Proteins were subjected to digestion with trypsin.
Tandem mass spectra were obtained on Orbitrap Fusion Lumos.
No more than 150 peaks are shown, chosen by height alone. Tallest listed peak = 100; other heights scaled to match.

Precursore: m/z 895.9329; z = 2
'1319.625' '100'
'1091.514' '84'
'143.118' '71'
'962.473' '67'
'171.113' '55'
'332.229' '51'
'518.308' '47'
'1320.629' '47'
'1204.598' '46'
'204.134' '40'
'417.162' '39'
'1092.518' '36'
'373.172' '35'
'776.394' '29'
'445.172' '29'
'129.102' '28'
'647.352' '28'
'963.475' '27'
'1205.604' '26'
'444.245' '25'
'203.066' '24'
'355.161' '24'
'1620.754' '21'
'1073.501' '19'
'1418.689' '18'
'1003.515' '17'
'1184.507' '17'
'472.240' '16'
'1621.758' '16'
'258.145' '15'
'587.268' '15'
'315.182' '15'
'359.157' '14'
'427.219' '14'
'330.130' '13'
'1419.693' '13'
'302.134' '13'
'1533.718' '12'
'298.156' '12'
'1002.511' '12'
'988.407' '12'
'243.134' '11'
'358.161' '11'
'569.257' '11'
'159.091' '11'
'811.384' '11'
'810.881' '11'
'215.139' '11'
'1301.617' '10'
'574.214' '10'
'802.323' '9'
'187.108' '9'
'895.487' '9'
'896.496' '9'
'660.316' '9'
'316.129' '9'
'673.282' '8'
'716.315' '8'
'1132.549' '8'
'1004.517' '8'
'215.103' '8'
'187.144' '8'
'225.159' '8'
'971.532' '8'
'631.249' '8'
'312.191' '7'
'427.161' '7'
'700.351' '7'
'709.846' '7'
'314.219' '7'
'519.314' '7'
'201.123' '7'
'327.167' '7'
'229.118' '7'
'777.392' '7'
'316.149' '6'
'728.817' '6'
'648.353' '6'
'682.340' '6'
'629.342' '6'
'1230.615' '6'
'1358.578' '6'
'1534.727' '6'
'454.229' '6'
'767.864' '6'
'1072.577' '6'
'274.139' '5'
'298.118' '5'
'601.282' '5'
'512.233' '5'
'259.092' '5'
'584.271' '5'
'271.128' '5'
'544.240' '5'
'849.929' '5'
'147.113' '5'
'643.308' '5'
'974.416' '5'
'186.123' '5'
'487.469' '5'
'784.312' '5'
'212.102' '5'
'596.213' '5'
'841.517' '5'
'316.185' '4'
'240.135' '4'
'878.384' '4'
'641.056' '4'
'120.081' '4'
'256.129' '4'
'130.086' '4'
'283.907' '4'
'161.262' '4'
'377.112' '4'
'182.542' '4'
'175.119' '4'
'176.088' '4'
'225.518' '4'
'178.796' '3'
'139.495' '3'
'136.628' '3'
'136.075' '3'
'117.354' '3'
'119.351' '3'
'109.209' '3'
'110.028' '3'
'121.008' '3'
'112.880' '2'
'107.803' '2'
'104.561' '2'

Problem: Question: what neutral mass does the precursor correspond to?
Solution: In daltons, 1789.851, from (m/z − 1.00728) × 2.

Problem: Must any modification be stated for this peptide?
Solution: No.

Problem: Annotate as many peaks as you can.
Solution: 129.102 [y1-18], 130.086 [y1-17], 143.118 [a2], 147.113 [y1], 159.091 [W immonium], 171.113 [b2], 186.123 [y2-18], 187.108 [y2-17], 201.123 [internal LS], 203.066 [internal SD], 204.134 [y2], 215.103 [internal DV], 215.139 [internal IE-28], 229.118 [internal DI], 240.135 [b3-18], 243.134 [internal IE], 258.145 [b3], 259.092 [internal EE], 298.118 [internal EW-18], 302.134 [internal SDV], 314.219 [y3-18], 315.182 [internal WK], 316.129 [internal EW], 316.149 [internal LSD], 316.185 [internal WK M+1], 330.130 [internal DVD], 332.229 [y3], 355.161 [b4-18], 358.161 [internal DIE], 373.172 [b4], 417.162 [internal SDVD], 427.161 [internal EWE-18], 444.245 [a5], 445.172 [internal EWE], 454.229 [b5-18], 472.240 [b5], 518.308 [y4], 519.314 [y4 M+1], 544.240 [internal DIEW], 569.257 [b6-18], 574.214 [internal EWEE], 587.268 [b6], 629.342 [y5-18], 631.249 [internal WEEW], 647.352 [y5], 648.353 [y5 M+1], 660.316 [y10^2+], 682.340 [b7-18], 700.351 [b7], 709.846 [y11^2+], 776.394 [y6], 777.392 [y6 M+1], 810.881 [y13^2+], 811.384 [y13^2+ M+1], 962.473 [y7], 963.475 [y7 M+1], 1073.501 [y8-18], 1091.514 [y8], 1092.518 [y8 M+1], 1204.598 [y9], 1205.604 [y9 M+1], 1301.617 [y10-18], 1319.625 [y10], 1320.629 [y10 M+1], 1418.689 [y11], 1419.693 [y11 M+1], 1533.718 [y12], 1534.727 [y12 M+1], 1620.754 [y13], 1621.758 [y13 M+1]

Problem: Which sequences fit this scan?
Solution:
* GLSDVDIEWEEWKGK, probability 0.99

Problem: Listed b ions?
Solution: b2, b3, b4, b5, b6 and b7.

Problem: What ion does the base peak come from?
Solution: Peak at m/z 1319.625, assigned y10: the last 10 residues (DIEWEEWKGK), charge 1+.

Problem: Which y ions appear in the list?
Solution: y1, y2, y3, y4, y5, y6, y7, y8, y9, y10, y11, y12 and y13.

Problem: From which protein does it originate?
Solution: DNA-binding protein (CTI16_05915, A0A2G8I514), residues 122 to 136 (other genes whose proteins hold it: 8).